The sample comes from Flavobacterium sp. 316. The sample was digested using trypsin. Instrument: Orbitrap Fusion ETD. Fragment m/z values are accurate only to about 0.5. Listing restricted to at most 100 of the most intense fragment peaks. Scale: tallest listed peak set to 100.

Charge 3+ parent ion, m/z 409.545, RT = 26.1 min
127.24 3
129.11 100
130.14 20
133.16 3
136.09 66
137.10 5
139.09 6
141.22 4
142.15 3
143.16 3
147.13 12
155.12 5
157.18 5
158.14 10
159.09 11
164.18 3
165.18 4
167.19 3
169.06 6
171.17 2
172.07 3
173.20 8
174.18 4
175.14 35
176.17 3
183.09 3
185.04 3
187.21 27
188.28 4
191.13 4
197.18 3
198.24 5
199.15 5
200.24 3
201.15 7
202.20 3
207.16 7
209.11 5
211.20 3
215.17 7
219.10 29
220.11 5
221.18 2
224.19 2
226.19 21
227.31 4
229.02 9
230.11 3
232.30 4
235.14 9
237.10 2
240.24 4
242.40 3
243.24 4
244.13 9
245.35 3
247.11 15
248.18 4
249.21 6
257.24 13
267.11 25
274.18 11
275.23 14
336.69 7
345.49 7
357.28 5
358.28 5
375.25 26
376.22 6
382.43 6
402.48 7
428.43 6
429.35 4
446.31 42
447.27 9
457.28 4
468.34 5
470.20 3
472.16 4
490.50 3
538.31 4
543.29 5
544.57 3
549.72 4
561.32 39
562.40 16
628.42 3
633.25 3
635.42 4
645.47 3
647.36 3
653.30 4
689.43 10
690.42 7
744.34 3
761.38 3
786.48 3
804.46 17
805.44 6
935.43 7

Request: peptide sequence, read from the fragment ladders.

At charge 3+, a precursor m/z of 409.545 gives a neutral mass of 1225.613 Da.

Here is the y series, read from the C-terminus and starting from water plus a proton (19.018):
y1 175.14: +156.12 = R
y2 274.18: +99.04 = V
y3 375.25: +101.07 = T
y4 446.31: +71.06 = A
y5 561.32: +115.01 = D
y6 689.43: +128.11 = K/Q
y7 804.46: +115.03 = D
Final y -> MH+: 422.16 = a gap, not read here

These steps get as far as [422.16]D(K/Q)DATVR, leaving the gaps open.

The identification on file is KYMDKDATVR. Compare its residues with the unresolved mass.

422.16: KYM, 422.199 by calculation
Calculated mass 1225.613 Da; observed 1225.613 Da.

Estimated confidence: 0.99
Peak labels: 136.09: Imm-Y | 158.14: y1-NH3 | 175.14: y1 | 257.24: y2-NH3 | 274.18: y2 | 275.23: b2-NH3 | 357.28: y3-H2O | 375.25: y3 | 376.22: y3 isotope | 446.31: y4 | 447.27: y4 isotope | 538.31: b4 | 561.32: y5 | 562.40: y5 isotope | 689.43: y6 | 804.46: y7 | 805.44: y7 isotope